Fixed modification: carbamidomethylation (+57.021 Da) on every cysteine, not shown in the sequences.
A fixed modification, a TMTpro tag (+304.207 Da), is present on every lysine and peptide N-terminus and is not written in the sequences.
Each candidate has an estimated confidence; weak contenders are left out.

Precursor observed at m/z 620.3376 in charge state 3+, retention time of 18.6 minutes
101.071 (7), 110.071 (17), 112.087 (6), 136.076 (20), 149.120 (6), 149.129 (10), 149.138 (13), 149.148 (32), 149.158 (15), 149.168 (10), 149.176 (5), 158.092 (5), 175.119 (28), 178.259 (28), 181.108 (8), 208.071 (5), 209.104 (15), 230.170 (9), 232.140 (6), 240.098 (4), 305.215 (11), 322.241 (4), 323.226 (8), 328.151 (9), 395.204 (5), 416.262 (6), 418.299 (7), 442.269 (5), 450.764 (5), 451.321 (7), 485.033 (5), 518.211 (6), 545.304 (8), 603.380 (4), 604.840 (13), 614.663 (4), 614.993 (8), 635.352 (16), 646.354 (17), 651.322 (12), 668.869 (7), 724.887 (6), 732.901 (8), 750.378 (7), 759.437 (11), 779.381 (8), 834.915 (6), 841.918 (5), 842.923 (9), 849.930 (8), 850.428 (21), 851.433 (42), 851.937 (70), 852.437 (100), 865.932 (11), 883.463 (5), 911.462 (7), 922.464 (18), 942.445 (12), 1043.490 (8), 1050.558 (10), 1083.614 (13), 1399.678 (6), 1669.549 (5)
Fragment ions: y1 +R = 175.12, y2 +G = 232.14, y3 +Y = 395.20, y5 +QQ = 651.32, y6 +Q = 779.38, y7 +Y = 942.45, y8 +T = 1043.49, b7^2+ = 604.84, b8^2+ +Q = 668.87, b9^2+ +Q = 732.90, y1-NH3 = 158.09, b5-NH3^2+ = 450.76, precursor-NH3^3+ = 614.66, immonium Q = 101.07, immonium R-NH3 = 112.09, immonium Y = 136.08, whole tag = 305.22, precursor-NH3^3+ isotope = 614.99
Peptide: RINQTYQQQYGR - 0.90
Formula: C74[13C]7H128N24[15N]2O24; Calculated mass: 1857.9770 Da; Precursor error: +7.5 ppm; Share of listed intensity explained: 21%; Bonds covered: 8 of 11; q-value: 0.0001; Species: Mus musculus; Order taken from the database: R1-Q4

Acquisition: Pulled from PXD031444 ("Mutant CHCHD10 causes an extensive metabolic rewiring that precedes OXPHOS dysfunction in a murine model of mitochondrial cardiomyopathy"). The material is from Mus musculus. The proteins had been digested by trypsin. The instrument in this experiment was Orbitrap Fusion Lumos; ions were fragmented by HCD.